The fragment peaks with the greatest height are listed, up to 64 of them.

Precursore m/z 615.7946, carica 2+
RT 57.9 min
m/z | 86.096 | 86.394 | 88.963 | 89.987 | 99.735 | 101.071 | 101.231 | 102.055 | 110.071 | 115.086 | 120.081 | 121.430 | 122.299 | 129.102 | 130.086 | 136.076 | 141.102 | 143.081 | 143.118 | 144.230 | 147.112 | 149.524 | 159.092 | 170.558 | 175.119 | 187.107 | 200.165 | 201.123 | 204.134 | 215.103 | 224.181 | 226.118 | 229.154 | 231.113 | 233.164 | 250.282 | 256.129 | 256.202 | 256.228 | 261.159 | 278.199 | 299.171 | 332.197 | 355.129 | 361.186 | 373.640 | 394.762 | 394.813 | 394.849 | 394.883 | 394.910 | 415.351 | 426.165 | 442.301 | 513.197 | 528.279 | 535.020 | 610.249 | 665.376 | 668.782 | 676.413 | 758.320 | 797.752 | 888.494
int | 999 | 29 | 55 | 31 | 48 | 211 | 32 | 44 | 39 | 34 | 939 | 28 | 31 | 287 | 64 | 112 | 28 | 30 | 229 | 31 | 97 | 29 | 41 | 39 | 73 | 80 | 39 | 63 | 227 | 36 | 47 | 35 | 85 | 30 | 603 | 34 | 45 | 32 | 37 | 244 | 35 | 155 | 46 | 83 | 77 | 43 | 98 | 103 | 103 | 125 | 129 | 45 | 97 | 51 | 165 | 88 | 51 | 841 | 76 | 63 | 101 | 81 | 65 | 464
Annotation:
- y1, 147.11
- y2, 204.13
- y3, 355.13
- y4, 426.17
- y5, 513.20
- y6, 610.25
- b2, 261.16
- b3, 332.20
- y1-18, 129.10
- y1-17, 130.09
- y2-17, 187.11
- a2, 233.16
- int. AA-28, 115.09
- int. AA, 143.08
- int. PSA, 256.13
- int. AAAF, 361.19
- imm. L/I, 86.10
- imm. F, 120.08
Ranking:
  FIAAAFPSAC[Trioxidation]GK, high
Mods: trioxidation on C10
Chemical formula: C55H83N13O17S
Precursor mass error: -0.3 ppm
Cleavages seen: 8 of 11
Precursor neutral mass: 1229.575 Da
Order not shown by the fragments: F1-I2, A4-F6

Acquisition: Source species: Schistosoma mansoni. The sample: material: esophageal fragment of adult worm; time: adult, 45 days after mouse infection. Peptides were generated by digestion with trypsin. Spectrometer: Q Exactive HF.